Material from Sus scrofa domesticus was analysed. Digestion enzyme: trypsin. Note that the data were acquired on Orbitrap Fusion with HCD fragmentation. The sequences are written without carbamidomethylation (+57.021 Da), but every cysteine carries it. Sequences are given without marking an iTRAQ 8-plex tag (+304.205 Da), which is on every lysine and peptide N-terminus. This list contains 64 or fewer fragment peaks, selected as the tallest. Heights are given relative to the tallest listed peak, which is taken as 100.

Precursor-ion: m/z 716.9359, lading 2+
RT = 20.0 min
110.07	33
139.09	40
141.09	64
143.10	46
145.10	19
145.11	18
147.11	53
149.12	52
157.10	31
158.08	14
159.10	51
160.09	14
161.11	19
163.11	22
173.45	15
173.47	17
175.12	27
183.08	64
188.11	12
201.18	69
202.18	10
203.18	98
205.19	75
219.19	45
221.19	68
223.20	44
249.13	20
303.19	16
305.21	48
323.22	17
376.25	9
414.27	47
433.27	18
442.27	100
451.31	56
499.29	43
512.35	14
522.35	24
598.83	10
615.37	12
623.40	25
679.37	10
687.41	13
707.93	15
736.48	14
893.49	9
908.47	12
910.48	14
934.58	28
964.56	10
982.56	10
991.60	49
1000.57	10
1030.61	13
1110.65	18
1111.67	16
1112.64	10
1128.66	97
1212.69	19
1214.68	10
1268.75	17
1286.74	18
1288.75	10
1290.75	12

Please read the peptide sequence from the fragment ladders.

The 2+ precursor ion, m/z 716.9359, has neutral mass 1431.857 Da.

y ions: C-terminus first, starting mass water plus a proton (19.018):
y1 451.31: +432.29 = K(+304.21)
y2 522.35: +71.04 = A
y3 623.40: +101.05 = T
y4 736.48: +113.08 = L/I
y6 934.58: +198.10 = a gap consistent with P + T
y7 991.60: +57.02 = G
Last y ion to whole peptide (MH+): 441.26 = H with the terminal +304.21

b series, read from the N-terminus, beginning at a proton (1.007):
b1 442.27: +441.26 = H with the terminal +304.21
b2 499.29: +57.02 = G
b? 982.56: +483.27 = a gap (residues unknown)
MH+ minus water minus the last b ion: 432.29 = K(+304.21)

These singly charged ions give only part of the sequence: HG[gap 198.10]LTAK. Read L as L or I.

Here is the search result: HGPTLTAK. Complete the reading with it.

PT accounts for the 198.10 gap (calc. 198.100).
Calculated mass 1431.866 Da; observed 1431.857 Da.

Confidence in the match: 0.99
Labelled peaks:
b1: 442.27
y1: 451.31
y7: 991.60
whole tag: 305.21
a1: 414.27
b2: 499.29
imm(H): 110.07
y6: 934.58
y3: 623.40
y2: 522.35
parent-H2O++: 707.93
y4: 736.48
b7-H2O: 964.56
b7: 982.56
b4-H2O: 679.37
b6-H2O: 893.49